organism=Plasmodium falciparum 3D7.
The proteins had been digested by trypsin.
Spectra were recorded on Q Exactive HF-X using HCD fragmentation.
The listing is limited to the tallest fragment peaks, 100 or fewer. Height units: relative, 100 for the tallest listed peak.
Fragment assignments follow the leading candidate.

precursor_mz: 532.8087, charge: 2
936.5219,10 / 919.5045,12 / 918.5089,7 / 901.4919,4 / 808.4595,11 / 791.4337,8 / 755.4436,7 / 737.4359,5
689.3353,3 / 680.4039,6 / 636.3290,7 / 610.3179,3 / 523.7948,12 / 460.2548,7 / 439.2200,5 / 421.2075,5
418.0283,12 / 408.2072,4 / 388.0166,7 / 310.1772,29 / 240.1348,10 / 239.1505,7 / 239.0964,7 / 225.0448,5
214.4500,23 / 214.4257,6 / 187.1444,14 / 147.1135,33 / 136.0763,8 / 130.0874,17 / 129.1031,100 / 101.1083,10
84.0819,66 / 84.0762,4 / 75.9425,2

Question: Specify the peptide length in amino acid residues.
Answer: 8 amino acid residues.

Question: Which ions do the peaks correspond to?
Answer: y1 +K 147.1135, y2 +Y 310.1772, y3 +E 439.2200, y5 +LK 680.4039, y6 +Q 808.4595, y7 +Q 936.5219, b6 755.4436, b7 +Y 918.5089, y1-H2O 129.1031, y1-NH3 130.0874, y3-H2O 421.2075, y6-NH3 791.4337, y7-NH3²⁺ 460.2548, b2-H2O 239.1505, b2-NH3 240.1348, b6-H2O 737.4359, a1 101.1083, imm. K-NH3 84.0819, imm. Y 136.0763

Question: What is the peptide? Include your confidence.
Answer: KQQLKEYK
Confidence in the match: high, 99%
Lower-ranked matches: -

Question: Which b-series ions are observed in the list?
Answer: b6 and b7.

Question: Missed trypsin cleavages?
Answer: 2 found, after K1 and K5.

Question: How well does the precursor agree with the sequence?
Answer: The calculated m/z comes out at 532.8086, for an error of +0.2 ppm.

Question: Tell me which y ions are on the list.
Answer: y1, y2, y3, y5, y6 and y7.